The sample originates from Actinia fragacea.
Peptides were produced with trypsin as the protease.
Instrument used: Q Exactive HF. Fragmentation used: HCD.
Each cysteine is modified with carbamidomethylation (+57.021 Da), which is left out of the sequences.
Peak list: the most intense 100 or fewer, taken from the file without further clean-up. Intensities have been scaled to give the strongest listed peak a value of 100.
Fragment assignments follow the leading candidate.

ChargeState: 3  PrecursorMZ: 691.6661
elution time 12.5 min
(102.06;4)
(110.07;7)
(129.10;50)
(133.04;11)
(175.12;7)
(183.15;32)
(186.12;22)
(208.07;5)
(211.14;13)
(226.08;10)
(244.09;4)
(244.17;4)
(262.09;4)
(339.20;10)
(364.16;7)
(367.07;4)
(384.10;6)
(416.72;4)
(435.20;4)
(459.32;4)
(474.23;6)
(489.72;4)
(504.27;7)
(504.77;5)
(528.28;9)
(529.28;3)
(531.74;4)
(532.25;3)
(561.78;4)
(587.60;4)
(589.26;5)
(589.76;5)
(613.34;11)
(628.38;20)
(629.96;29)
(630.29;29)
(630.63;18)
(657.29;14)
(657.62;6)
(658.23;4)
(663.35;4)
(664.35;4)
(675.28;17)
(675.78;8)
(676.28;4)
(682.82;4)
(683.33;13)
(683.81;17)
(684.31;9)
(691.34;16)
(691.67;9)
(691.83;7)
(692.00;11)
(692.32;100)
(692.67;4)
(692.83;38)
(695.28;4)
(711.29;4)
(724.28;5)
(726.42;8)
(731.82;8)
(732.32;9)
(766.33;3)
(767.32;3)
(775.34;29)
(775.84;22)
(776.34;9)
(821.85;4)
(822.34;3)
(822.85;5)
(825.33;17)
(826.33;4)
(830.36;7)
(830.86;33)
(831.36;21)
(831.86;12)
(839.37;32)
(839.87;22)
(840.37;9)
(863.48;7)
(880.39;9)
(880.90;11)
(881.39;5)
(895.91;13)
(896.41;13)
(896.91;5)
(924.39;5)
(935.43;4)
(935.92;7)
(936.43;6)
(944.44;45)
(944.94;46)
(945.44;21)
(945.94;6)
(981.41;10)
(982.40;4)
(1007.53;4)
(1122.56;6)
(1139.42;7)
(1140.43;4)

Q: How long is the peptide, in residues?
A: A total of 18 residues.

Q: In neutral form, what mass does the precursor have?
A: The calculation (m/z − 1.00728) × 3 returns 2071.976 Da.

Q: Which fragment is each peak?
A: 102.06 imm(E), 129.10 y(1)-H2O, 186.12 b(2), 339.20 int(PIQ), 416.72 y(6)^2, 459.32 y(3), 474.23 y(7)^2, 531.74 y(8)^2, 532.25 y(8)^2 isotope, 589.26 y(9)^2, 589.76 y(9)^2 isotope, 629.96 y(16)^3, 630.29 y(16)^3 isotope, 630.63 y(16)^3 2nd isotope, 675.28 y(11)^2, 675.78 y(11)^2 isotope, 676.28 y(11)^2 2nd isotope, 691.67 precursor^3, 692.00 precursor^3 isotope, 731.82 y(12)^2, 732.32 y(12)^2 isotope, 766.33 y(13)-H2O^2, 775.34 y(13)^2, 775.84 y(13)^2 isotope, 776.34 y(13)^2 2nd isotope, 830.36 y(14)-H2O^2, 830.86 y(14)-NH3^2, 831.36 y(14)-NH3^2 isotope, 831.86 y(14)-NH3^2 2nd isotope, 839.37 y(14)^2, 839.87 y(14)^2 isotope, 840.37 y(14)^2 2nd isotope, 895.91 y(15)^2, 896.41 y(15)^2 isotope, 896.91 y(15)^2 2nd isotope, 935.43 y(16)-H2O^2, 935.92 y(16)-NH3^2, 936.43 y(16)-NH3^2 isotope, 944.44 y(16)^2, 944.94 y(16)^2 isotope, 945.44 y(16)^2 2nd isotope, 945.94 y(16)^2 3rd isotope

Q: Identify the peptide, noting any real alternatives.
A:
  GKPIQSIGDDDDDEERRK (very high, 99%)